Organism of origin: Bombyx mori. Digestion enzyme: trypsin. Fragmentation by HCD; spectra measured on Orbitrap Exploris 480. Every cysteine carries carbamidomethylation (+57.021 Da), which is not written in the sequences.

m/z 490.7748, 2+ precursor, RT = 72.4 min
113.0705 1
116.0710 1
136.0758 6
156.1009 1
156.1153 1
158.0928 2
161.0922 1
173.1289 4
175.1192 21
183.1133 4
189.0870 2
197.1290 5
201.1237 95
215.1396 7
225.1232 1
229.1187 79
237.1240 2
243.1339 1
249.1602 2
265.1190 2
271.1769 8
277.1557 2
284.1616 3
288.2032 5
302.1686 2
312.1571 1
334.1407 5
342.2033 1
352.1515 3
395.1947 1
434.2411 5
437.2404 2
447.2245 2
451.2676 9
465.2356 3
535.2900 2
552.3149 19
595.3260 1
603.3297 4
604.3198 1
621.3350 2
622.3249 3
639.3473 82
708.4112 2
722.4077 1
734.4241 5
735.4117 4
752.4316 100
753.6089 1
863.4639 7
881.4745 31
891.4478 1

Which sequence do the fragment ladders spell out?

For precursor m/z 490.7748 and charge 2+: neutral mass 979.535 Da.

y series | from C-terminus | start H2O + H+ (19.018):
y1 175.1192: +156.1014 = R
y2 288.2032: +113.0840 = L/I
y3 451.2676: +163.0644 = Y
y4 552.3149: +101.0473 = T
y5 639.3473: +87.0324 = S
y6 752.4316: +113.0843 = L/I
y7 881.4745: +129.0429 = E
Remaining mass between the last y ion and MH+: 99.07 = V

b series, read from the N-terminus, beginning at a proton (1.007):
b2 229.1187: +228.1114 = tentatively D + L/I, or E + V, or M + P, order unknown
b3 342.2033: +113.0846 = L/I

It matches VEISTYLR, which is 979.534 Da by calculation. The steps do not tell L from I, so the letters chosen there are not shown by the ladders.

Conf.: 99%
Identified fragments:
752.43 y6
201.12 a2
639.35 y5
229.12 b2
881.47 y7
175.12 y1
552.31 y4
451.27 y3
271.18 y2-NH3
863.46 y7-H2O
215.14 internal EI-CO
136.08 imm. Y
434.24 y3-NH3
288.20 y2
334.14 internal STY-H2O
734.42 y6-H2O
735.41 y6-NH3
465.24 internal ISTY
622.32 y5-NH3
352.15 internal STY
158.09 y1-NH3
249.16 internal YL-CO
265.12 internal TY
277.16 internal YL
621.34 y5-H2O
535.29 y4-NH3
189.09 internal ST
237.12 internal TY-CO
342.20 b3
161.09 internal ST-CO
225.12 internal EI-H2O
243.13 internal EI